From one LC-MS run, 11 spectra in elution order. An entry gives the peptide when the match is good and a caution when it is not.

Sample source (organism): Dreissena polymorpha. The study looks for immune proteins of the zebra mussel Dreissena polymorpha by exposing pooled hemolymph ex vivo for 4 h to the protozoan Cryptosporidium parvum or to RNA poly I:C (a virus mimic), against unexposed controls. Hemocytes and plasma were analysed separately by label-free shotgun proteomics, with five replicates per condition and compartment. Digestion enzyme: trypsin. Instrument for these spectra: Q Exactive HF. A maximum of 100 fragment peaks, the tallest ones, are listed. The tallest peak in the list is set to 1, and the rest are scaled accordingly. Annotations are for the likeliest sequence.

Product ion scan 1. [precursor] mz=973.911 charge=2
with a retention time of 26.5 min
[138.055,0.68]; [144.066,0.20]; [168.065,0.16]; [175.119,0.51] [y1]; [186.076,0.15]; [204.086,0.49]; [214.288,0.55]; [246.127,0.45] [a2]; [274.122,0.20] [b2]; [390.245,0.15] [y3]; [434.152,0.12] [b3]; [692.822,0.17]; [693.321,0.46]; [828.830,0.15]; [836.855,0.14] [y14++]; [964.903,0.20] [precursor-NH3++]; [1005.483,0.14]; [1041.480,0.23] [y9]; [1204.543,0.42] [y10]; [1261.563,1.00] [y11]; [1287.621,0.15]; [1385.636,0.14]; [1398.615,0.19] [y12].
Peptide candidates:
1. C[+57.0215]LC[+57.0215]NHGYSGAFC[+57.0215]ESKR via the M+1 peak | 99%
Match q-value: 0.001
Taxon: Dreissena polymorpha
Stretches of unproven order: C1-L2, S8-E13, S14-K15

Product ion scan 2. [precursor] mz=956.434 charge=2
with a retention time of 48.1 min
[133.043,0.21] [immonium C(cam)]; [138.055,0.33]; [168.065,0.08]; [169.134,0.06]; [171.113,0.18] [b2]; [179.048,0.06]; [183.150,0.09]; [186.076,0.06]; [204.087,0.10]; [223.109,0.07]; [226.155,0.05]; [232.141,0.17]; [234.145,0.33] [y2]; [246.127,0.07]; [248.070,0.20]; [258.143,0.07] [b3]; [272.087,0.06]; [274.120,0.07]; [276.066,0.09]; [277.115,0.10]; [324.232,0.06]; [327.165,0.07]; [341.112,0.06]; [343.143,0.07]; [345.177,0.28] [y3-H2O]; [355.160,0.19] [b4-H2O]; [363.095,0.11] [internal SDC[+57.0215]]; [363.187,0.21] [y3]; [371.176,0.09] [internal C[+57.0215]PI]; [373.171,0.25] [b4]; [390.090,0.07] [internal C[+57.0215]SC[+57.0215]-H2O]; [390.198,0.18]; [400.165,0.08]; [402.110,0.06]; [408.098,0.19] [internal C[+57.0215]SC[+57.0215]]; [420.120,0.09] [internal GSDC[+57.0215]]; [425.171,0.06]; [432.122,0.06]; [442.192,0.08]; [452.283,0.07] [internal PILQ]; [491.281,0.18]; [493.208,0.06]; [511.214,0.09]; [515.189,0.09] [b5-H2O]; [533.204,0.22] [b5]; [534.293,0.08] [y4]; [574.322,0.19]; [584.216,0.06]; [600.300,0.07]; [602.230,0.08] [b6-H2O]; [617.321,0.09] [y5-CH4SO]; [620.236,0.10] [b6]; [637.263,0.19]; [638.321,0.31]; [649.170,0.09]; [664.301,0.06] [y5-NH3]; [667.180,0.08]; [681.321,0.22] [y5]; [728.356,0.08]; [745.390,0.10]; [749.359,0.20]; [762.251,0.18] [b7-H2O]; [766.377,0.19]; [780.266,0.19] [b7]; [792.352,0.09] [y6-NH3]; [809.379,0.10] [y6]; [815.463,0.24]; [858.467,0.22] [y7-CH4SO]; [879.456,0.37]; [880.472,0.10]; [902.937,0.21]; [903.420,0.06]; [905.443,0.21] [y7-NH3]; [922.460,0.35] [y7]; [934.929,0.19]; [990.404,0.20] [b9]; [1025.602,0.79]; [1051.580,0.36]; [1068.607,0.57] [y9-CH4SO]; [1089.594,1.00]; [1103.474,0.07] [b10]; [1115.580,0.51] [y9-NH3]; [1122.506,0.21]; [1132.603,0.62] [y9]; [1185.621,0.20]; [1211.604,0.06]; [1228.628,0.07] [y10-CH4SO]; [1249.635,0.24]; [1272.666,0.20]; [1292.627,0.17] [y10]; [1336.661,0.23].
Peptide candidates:
1. LGSDC[+57.0215]SC[+57.0215]PILQM[+15.9949]K[+43.0058]ESK | 90%
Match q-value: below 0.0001
Stretches of unproven order: L1-G2, P8-I9, S15-K16

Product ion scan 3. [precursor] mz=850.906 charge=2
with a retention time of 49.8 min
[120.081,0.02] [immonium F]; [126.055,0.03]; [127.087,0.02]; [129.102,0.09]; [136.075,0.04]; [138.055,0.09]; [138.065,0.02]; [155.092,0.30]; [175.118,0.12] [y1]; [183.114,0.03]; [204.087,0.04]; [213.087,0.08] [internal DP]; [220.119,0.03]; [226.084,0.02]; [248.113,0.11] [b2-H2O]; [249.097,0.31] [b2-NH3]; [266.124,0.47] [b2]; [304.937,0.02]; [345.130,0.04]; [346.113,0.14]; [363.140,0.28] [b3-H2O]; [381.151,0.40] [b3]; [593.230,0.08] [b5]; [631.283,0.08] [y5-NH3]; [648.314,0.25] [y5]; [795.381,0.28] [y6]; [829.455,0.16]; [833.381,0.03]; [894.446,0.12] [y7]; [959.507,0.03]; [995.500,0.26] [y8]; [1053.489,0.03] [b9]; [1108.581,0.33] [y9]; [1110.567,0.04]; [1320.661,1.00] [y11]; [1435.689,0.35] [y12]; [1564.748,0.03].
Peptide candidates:
1. HQDPDITVFPTC[+71.0371]TR | 70%
2. another sequence or form | 30%

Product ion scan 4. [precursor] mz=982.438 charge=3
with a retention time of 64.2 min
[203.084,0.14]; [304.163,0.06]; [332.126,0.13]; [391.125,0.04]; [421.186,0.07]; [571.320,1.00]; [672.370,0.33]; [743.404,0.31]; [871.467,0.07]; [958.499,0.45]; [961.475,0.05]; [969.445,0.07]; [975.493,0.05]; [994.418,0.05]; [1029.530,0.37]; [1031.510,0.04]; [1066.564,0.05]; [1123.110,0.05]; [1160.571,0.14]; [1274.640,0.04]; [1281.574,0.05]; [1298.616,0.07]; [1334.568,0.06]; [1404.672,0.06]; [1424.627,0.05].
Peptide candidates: unidentified

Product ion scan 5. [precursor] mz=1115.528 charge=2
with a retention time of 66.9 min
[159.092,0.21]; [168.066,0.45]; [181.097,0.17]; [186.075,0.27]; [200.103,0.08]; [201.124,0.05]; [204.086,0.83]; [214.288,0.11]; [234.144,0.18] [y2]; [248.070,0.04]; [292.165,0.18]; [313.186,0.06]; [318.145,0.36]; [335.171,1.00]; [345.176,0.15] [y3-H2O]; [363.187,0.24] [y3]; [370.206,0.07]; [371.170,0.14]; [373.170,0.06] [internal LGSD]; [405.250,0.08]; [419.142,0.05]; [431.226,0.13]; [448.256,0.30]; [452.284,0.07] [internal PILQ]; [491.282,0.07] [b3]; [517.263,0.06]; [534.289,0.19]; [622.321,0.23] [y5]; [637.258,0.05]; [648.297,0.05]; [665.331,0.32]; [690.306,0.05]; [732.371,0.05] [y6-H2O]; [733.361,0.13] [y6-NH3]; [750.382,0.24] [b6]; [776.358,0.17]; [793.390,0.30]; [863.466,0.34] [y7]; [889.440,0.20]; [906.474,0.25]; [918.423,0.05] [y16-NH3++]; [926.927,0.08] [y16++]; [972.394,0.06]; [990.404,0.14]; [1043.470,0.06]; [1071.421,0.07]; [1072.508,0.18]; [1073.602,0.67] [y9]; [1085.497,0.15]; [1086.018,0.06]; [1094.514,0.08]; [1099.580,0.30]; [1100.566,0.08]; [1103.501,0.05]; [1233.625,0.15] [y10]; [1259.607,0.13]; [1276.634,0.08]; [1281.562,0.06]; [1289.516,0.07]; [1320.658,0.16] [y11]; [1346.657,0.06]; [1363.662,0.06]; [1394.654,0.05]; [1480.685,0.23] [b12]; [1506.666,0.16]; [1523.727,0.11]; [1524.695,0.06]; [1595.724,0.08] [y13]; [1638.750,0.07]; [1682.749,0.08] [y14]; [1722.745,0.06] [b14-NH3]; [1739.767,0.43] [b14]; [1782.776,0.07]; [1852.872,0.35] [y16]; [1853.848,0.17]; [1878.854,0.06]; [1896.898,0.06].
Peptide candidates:
1. YK[+86.0368]LGSDC[+57.0215]SC[+57.0215]PILQMKESK | 90%
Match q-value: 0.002
Taxon: Dreissena polymorpha
Stretches of unproven order: Y1-K2, P10-I11, S17-K18

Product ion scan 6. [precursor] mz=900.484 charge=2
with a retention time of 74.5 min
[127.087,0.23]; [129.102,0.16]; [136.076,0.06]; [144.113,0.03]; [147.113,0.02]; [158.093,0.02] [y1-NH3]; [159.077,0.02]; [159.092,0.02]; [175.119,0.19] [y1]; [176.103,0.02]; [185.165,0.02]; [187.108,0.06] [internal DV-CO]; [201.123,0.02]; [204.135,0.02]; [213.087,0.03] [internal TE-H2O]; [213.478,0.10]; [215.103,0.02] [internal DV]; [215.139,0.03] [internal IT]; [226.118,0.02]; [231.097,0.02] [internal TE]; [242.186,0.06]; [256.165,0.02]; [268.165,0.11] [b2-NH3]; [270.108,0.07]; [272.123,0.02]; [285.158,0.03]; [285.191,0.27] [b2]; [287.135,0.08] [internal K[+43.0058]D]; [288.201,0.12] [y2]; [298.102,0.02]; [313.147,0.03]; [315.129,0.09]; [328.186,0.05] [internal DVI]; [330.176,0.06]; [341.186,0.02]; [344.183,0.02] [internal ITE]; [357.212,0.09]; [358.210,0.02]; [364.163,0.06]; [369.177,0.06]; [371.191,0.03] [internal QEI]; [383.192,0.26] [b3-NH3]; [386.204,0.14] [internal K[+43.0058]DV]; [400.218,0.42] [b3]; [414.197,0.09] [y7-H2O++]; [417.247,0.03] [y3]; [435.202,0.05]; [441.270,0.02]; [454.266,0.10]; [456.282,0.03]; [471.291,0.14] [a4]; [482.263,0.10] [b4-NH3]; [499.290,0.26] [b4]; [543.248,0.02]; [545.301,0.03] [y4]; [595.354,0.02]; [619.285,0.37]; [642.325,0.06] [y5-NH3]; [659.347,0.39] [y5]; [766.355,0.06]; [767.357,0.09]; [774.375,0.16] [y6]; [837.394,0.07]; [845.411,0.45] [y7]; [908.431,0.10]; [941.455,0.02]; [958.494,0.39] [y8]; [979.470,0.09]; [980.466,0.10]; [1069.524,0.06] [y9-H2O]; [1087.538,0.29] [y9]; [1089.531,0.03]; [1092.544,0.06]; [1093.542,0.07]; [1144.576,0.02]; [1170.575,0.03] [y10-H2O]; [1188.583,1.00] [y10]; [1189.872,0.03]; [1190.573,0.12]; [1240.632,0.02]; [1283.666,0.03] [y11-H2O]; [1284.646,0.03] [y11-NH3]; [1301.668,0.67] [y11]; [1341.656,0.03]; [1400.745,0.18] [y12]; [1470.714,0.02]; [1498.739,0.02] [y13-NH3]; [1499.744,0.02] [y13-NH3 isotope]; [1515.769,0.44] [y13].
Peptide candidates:
1. IK[+43.0058]DVITEIADNQEIR | 90%
Taxon: Dreissena polymorpha
Stretches of unproven order: I1-K2

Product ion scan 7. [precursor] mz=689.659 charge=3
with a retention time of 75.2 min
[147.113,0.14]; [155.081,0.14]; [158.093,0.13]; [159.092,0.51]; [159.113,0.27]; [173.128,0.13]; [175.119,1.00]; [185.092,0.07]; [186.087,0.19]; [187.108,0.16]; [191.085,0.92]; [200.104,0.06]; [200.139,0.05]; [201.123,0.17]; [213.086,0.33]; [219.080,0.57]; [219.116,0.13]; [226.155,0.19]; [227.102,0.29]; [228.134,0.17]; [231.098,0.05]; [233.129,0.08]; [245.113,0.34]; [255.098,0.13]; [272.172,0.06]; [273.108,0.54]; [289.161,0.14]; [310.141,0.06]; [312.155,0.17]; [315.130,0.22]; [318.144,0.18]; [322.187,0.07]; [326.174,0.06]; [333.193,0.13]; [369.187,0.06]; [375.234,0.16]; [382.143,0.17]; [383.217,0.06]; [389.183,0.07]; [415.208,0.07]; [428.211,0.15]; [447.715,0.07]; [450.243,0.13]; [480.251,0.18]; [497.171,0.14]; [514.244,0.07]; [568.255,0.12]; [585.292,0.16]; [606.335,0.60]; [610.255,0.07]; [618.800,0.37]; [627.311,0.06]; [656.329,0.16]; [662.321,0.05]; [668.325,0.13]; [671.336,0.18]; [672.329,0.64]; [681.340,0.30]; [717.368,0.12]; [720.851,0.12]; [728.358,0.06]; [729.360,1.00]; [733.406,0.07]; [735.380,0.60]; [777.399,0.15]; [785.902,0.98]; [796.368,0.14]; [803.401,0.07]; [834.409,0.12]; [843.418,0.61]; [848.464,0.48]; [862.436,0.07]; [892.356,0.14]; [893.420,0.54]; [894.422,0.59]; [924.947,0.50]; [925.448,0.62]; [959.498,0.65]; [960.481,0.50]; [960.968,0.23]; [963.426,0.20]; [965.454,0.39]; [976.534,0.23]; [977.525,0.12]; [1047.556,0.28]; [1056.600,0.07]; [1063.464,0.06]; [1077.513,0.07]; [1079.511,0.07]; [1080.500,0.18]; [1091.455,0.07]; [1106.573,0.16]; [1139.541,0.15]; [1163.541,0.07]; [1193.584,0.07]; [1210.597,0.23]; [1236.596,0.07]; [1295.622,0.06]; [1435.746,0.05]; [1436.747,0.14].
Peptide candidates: no peptide assigned

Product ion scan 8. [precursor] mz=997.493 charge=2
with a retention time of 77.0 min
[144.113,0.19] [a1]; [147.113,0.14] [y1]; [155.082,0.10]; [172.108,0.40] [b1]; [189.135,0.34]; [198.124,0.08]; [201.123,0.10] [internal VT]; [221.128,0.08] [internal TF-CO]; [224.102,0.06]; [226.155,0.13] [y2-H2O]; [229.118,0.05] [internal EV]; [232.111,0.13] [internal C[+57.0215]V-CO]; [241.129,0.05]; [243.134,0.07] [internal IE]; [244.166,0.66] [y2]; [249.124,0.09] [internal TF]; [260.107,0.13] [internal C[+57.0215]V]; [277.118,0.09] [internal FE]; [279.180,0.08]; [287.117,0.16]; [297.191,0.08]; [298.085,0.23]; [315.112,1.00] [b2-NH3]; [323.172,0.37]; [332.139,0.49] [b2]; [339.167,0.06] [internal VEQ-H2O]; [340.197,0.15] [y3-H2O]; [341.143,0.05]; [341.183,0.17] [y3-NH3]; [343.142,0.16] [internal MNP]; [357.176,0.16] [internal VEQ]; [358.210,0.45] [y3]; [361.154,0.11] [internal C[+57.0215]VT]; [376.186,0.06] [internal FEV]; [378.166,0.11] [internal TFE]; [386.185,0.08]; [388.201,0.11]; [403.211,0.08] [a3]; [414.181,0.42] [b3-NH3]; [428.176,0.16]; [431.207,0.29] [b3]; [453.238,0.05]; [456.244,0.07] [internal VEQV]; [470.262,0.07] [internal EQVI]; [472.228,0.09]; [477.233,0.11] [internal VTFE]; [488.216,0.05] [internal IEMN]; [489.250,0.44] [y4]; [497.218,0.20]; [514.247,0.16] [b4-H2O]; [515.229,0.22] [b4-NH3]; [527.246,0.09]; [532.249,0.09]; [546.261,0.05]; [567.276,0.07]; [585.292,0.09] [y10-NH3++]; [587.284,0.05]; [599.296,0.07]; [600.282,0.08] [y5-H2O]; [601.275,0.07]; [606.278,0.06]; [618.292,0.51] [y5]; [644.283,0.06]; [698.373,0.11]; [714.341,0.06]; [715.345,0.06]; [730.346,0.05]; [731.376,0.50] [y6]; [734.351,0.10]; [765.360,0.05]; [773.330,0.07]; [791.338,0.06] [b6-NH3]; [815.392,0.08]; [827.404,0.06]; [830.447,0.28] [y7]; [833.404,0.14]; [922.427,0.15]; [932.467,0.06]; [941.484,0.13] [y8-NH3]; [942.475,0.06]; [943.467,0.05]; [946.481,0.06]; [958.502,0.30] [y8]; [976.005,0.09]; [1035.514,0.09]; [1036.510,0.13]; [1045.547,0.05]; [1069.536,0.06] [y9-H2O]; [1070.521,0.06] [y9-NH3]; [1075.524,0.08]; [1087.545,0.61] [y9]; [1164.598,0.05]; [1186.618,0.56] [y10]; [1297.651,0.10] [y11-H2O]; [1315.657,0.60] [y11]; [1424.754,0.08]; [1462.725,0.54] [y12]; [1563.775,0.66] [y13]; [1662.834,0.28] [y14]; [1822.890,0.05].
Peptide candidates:
1. [+43.0058]-KC[+57.0215]VTFEVEQVIEMNPK | 85%
2. K[+43.0058]C[+57.0215]VTFEVEQVIEMNPK | 5%
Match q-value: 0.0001
Stretches of unproven order: none

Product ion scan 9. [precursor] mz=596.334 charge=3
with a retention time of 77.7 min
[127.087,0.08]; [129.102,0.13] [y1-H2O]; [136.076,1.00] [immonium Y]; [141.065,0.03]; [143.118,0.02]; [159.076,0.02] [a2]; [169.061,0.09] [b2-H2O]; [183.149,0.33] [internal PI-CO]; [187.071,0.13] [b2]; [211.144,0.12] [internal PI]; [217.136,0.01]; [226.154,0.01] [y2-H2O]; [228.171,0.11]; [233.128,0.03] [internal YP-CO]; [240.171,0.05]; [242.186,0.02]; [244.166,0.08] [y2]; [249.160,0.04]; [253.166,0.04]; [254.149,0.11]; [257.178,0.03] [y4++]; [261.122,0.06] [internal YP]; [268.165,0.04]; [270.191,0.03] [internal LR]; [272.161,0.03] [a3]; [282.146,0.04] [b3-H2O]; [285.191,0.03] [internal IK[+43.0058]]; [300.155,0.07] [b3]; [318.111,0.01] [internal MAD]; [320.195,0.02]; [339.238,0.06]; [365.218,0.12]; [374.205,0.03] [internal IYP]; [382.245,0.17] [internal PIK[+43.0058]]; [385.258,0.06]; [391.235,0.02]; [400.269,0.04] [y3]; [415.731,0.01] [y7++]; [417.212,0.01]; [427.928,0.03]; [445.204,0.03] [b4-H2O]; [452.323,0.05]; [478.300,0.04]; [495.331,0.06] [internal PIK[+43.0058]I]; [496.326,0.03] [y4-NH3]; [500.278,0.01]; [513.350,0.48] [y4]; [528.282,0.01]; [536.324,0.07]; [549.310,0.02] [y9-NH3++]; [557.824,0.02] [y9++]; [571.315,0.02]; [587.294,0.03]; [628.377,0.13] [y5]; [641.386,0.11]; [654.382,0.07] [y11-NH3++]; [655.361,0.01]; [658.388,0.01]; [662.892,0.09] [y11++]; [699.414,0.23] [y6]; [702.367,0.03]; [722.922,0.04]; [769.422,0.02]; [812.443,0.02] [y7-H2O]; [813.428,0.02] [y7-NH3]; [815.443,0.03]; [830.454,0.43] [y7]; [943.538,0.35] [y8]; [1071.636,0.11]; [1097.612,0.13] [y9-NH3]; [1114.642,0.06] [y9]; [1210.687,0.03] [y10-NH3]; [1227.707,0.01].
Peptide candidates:
1. EGIYPIK[+43.0058]IMADLRPK | 90%
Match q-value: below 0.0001
Stretches of unproven order: E1-G2, P5-I6, P14-K15

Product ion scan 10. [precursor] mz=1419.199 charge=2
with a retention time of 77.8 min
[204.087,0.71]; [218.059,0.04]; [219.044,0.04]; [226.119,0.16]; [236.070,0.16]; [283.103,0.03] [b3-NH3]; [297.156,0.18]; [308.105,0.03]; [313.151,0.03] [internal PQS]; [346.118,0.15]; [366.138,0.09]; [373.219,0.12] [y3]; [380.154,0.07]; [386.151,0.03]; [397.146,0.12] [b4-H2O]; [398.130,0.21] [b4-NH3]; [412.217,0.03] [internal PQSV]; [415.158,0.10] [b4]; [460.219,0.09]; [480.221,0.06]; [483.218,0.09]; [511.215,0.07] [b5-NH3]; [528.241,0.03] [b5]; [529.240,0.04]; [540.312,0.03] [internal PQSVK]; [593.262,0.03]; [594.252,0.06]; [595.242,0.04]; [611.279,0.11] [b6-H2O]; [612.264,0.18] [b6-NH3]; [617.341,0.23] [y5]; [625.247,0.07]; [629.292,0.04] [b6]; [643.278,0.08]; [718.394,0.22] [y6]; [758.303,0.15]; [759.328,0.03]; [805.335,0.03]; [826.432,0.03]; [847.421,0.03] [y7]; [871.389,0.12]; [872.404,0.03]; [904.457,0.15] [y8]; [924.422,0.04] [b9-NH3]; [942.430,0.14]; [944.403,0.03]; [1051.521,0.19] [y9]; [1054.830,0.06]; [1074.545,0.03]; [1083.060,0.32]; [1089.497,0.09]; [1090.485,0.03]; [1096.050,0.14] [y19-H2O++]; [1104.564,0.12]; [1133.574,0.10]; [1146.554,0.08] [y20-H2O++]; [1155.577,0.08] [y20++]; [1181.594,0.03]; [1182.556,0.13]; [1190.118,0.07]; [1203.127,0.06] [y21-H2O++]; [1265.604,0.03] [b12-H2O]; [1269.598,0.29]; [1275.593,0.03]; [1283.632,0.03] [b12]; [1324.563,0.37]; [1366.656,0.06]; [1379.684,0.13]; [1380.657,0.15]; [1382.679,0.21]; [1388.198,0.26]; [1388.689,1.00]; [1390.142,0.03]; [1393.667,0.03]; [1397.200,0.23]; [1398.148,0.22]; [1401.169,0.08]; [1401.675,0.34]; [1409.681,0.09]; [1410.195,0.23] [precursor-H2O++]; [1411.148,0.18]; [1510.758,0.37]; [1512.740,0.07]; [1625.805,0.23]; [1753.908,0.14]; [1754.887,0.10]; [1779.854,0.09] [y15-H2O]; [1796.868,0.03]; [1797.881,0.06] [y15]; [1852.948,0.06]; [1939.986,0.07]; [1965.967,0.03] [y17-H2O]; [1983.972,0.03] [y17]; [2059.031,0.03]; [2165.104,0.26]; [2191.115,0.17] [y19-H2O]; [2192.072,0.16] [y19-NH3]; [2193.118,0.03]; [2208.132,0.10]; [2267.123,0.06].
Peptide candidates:
1. QGNDITPQSVKDKLS[+27.9949]M[+15.9949]FGETPFPTR | 75%
2. QGNDITPQSVKDK[+27.9949]LSM[+15.9949]FGETPFPTR | 10%
3. another sequence or form | 15%
Taxon: Dreissena polymorpha

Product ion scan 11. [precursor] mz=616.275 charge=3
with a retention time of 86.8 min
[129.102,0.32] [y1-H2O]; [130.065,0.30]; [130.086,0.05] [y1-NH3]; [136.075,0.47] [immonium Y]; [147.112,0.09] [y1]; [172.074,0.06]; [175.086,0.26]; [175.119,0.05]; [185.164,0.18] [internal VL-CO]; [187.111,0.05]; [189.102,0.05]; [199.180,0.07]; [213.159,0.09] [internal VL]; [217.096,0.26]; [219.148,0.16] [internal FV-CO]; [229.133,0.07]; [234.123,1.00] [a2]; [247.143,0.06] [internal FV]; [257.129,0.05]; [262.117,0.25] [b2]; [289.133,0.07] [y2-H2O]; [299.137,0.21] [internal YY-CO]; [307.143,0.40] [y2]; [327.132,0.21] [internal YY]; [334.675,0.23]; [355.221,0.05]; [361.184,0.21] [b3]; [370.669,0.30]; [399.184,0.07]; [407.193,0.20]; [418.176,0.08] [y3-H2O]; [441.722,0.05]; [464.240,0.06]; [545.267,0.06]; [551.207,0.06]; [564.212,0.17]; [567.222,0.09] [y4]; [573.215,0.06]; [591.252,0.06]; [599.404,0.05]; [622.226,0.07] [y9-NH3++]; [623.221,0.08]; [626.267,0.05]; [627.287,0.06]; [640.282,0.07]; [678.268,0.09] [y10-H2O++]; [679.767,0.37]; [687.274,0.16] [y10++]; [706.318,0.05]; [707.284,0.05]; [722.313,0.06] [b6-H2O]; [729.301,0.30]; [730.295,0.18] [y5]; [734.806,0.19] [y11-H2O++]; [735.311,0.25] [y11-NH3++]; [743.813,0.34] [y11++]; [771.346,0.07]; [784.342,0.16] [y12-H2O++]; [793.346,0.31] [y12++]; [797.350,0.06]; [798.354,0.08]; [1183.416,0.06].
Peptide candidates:
1. NFVLLDTLYYMEC[+57.0215]K plus a calcium ion in place of two protons (+37.947 Da), site not determined | 90%
Taxon: Dreissena polymorpha